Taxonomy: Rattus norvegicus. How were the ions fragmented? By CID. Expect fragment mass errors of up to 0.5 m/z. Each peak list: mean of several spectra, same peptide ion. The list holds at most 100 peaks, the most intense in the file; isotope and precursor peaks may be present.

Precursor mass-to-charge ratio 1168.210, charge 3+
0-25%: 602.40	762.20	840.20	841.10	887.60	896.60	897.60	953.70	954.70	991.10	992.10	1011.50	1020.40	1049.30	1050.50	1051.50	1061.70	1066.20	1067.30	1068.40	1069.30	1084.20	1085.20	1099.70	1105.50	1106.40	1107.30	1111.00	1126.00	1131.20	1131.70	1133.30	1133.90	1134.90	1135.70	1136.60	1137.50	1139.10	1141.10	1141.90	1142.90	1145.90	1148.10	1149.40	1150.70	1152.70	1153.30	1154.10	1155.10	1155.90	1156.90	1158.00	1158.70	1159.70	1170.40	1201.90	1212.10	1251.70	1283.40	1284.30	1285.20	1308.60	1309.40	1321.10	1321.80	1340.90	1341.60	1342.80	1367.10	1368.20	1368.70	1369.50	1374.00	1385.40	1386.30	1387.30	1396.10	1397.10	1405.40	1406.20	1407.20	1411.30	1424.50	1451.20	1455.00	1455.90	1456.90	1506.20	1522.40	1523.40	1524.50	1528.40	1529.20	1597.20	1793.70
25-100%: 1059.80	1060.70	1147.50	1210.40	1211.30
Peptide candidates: {"GGADM(ox)FVENM(ox)PGFPDNIRPSSSGGYWVAAATIR": 0.99}
Mods: oxidation on M5 and oxidation on M10
Chemical formula: C153H228N42O49S2
Intensity explained: 43%
Protein: Adipocyte plasma membrane-associated protein (Apmap, Q7TP48)
Protein positions: 252-284
Organism: Rattus norvegicus
Residues whose order the peaks leave open: G1-V7, N9-M10, P11-G12, P14-D15, N16-I17, R18-S22, G24-R33
Peak labels: y16++ 840.20 | y18++ 953.70 | y20++ 1059.80 | b10-H2O 1066.20 | b10 1084.20 | b10 M+1 1085.20 | y10 1107.30 | y21++ 1133.30 | y11-NH3 1147.50 | y22-H2O++ 1152.70 | b22++ 1170.40 | y23++ 1210.40 | y25++ 1340.90 | b13 1385.40 | b13 M+1 1386.30 | y26++ 1405.40 | b29++ or y15 1522.40